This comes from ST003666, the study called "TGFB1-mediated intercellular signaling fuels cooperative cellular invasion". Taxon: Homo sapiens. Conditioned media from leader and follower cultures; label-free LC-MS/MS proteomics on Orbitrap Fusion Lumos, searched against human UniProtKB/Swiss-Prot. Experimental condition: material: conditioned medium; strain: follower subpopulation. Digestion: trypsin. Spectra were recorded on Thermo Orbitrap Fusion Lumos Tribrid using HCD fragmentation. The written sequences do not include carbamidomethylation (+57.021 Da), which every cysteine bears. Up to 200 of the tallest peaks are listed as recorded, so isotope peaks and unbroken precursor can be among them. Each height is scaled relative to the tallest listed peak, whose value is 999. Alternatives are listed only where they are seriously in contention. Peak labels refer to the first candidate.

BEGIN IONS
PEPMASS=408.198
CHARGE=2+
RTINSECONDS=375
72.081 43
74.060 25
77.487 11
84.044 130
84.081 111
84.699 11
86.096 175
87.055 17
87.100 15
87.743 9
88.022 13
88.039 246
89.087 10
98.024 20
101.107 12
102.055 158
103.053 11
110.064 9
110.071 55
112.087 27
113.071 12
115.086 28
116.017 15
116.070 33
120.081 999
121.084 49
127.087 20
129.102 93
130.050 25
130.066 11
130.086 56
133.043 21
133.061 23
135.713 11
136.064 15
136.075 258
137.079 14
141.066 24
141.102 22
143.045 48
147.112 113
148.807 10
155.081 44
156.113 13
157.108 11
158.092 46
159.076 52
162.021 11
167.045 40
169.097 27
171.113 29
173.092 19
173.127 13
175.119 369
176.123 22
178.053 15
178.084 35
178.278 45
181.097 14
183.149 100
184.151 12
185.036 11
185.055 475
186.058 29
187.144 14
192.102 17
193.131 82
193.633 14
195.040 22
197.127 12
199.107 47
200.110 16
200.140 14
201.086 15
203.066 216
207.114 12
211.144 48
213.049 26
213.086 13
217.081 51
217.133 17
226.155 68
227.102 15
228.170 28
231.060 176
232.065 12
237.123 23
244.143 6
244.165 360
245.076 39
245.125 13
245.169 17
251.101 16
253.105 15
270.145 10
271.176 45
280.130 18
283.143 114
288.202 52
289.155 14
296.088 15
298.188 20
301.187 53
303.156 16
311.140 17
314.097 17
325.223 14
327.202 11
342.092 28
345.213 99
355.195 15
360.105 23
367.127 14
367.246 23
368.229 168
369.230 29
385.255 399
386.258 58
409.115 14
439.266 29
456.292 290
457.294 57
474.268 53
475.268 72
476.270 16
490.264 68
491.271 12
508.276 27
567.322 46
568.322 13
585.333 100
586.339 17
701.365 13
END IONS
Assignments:
175.119	y1
288.202	y2
385.255	y3
456.292	y4
585.333	y5
231.060	b2
360.105	b3
157.108	y1-H2O
158.092	y1-NH3
271.176	y2-NH3
367.246	y3-H2O
368.229	y3-NH3
439.266	y4-NH3
567.322	y5-H2O
213.049	b2-H2O
342.092	b3-H2O
88.039	a1
203.066	a2
84.044	imm. E-H2O
86.096	imm. L/I
102.055	imm. E
112.087	imm. R-NH3
87.100	imm. L/I iso1
176.123	y1 iso1
232.065	b2 iso1
369.230	y3-NH3 iso1
386.258	y3 iso1
457.294	y4 iso1
568.322	y5-H2O iso1
586.339	y5 iso1
Peptide call: DDEAPLR
ID confidence: confident
Molecular formula: C33H54N10O14; Calculated monoisotopic mass: 814.3821 Da; Share of listed intensity explained: 38%; Cleavages seen: 5 of 6; Protein match: Insulin-like growth factor-binding protein 6 (IGFBP6, P24592); Location: 89-95; Taxon: Homo sapiens; Residues the ladder does not order: none